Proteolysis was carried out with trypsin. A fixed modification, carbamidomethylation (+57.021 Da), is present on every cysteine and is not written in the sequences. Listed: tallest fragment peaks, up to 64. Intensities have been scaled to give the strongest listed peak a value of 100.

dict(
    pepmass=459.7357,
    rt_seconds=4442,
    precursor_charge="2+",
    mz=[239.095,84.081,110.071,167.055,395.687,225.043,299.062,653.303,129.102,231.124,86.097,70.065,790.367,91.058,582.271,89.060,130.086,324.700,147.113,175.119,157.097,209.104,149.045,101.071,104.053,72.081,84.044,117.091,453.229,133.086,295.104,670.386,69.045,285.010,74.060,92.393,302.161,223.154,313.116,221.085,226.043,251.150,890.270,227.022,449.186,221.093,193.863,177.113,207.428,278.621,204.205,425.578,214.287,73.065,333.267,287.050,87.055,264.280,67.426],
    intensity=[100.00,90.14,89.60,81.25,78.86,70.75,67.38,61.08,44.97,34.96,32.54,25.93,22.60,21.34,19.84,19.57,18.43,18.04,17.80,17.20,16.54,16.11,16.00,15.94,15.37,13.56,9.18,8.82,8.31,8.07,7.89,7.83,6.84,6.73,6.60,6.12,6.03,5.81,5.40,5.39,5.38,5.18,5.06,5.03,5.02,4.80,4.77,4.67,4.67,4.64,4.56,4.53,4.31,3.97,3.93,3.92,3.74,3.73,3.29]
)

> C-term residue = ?
R, arginine.

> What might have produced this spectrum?
KHAEFMR
Conf.: very high, 98%

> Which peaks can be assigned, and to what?
175.119 [y1]; 453.229 [y3]; 582.271 [y4]; 653.303 [y5]; 790.367 [y6]; 395.687 [y6²⁺]; 84.044 [Imm-E-H2O]; 84.081 [Imm-K-NH3]; 104.053 [Imm-M]; 110.071 [Imm-H]

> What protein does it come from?
NADH-quinone oxidoreductase subunit B (nuoB, O25851, Helicobacter pylori), residues 73 to 79.